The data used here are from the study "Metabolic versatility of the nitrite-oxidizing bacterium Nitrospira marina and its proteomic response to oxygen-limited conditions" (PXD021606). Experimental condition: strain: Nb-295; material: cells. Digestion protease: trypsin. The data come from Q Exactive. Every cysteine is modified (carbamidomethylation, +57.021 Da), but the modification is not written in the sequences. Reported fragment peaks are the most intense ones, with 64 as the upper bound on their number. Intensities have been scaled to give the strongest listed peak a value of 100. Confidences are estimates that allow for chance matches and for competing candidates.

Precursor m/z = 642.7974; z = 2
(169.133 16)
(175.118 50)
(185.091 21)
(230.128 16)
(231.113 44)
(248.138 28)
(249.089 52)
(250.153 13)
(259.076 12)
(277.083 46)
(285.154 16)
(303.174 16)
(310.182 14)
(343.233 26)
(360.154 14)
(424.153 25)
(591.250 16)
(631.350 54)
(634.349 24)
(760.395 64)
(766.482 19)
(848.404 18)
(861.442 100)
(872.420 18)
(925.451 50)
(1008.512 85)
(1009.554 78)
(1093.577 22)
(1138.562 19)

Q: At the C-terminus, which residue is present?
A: R (arginine).

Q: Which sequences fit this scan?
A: {"M(+15.99)EFTETQINR": "confident"}

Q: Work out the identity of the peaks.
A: 175.12: y1, 249.09: a2, 259.08: b2-H2O, 277.08: b2, 360.15: b3-CH4SO, 424.15: b3, 631.35: y5, 760.40: y6, 861.44: y7, 1008.51: y8